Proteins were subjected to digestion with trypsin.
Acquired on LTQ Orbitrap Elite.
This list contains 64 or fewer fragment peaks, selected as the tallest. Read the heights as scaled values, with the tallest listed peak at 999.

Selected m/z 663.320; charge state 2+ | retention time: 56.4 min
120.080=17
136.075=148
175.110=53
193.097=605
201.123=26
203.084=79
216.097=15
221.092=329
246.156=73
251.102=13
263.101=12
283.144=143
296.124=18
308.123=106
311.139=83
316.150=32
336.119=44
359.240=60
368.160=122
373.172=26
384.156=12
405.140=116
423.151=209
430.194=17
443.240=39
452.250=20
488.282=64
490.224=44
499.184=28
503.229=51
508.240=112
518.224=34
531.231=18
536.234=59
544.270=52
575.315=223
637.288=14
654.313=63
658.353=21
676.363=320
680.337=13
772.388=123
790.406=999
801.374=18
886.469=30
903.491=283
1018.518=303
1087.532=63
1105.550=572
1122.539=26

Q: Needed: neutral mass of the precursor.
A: 1324.625 Da, which is the difference m/z − 1.00728 multiplied by 2.

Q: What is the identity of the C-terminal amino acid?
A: That is arginine (R).

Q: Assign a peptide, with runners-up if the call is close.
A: GYSDINTSEIAR
Estimated probability: 99%
Lower-ranked matches: none

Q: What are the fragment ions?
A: 136.075 (immonium Y); 193.097 (a2); 203.084 (b2-H2O); 216.097 (internal NT); 221.092 (b2); 246.156 (y2); 251.102 (internal YS); 308.123 (b3); 316.150 (internal SDI); 359.240 (y3); 405.140 (b4-H2O); 423.151 (b4); 430.194 (internal SDIN); 443.240 (y8-H2O 2+); 452.250 (y8 2+); 488.282 (y4); 508.240 (a5); 518.224 (b5-H2O); 536.234 (b5); 544.270 (y10-H2O 2+); 575.315 (y5); 654.313 (p-H2O 2+); 658.353 (y6-H2O); 676.363 (y6); 772.388 (y7-H2O); 790.406 (y7); 886.469 (y8-NH3); 903.491 (y8); 1018.518 (y9); 1087.532 (y10-H2O); 1105.550 (y10)

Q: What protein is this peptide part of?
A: AP180 N-terminal homology (ANTH) domain-containing protein (POCTA_138.1.T0260066, A0A8S1TK32, Paramecium octaurelia), residues 293 to 304.

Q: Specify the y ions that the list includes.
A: y2, y3, y4, y5, y6, y7, y8, y9 and y10.